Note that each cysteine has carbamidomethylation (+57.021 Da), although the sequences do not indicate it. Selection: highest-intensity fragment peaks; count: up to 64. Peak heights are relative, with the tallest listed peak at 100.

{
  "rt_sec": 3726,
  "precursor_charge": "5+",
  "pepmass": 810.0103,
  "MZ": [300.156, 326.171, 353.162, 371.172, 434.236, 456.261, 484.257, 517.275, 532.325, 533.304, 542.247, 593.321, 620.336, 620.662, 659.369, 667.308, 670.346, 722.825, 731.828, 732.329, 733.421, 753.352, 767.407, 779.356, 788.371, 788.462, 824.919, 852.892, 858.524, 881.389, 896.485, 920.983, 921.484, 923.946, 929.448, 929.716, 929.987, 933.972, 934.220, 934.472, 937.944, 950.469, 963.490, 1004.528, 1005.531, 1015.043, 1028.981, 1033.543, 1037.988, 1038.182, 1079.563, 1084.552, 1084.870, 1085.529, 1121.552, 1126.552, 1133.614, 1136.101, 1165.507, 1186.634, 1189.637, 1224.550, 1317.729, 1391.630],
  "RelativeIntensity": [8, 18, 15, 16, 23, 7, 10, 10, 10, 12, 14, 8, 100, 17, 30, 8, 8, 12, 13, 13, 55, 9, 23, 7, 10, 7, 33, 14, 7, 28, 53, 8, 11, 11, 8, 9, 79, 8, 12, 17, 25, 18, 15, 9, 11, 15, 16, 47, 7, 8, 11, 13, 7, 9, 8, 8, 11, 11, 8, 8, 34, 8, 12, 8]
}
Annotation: {"y4": 434.236, "y5": 533.304, "y6": 620.336, "y7": 733.421, "y8": 896.485, "y9": 1033.543, "y9(2+)": 517.275, "y11": 1189.637, "y12": 1317.729, "y12(2+)": 659.369, "y14(2+)": 767.407, "y15(2+)": 824.919, "y17(2+)": 929.987, "y19(2+)": 1015.043, "y20(2+)": 1079.563, "y21(2+)": 1136.101, "y22(2+)": 1186.634, "y28(3+)": 1038.182, "b8": 934.472, "b18(2+)": 1037.988, "y17-H2O(2+)": 920.983, "y17-NH3(2+)": 921.484, "b18-H2O(2+)": 1028.981, "b19-H2O(2+)": 1085.529, "LEG internal": 300.156, "PLD internal": 326.171, "PSW-H2O internal": 353.162, "PSW internal": 371.172, "LPSW internal": 484.257, "PLDTD internal": 542.247, "PLDTDK internal": 670.346}
Putative peptide: EALPSWLHWDSQSHTLEGLPLDTDKGVHYISVSATR
Conf.: confident, 99%
PTMs: none | Molecular formula: C181H273N49O57 | Intensity explained: 66% | Backbone bonds with an ion: 17 of 35 | Source protein: Dystroglycan 1 (DAG1, Q14118) | Location: 102-137

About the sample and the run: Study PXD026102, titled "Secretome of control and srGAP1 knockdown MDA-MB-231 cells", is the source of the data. Sample origin: Homo sapiens. Experimental condition: strain: MDA-MB-231; material: conditioned medium (secretome); health: breast cancer; time: 48 h conditioning. The sample was digested using trypsin. The instrument used was Q Exactive HF.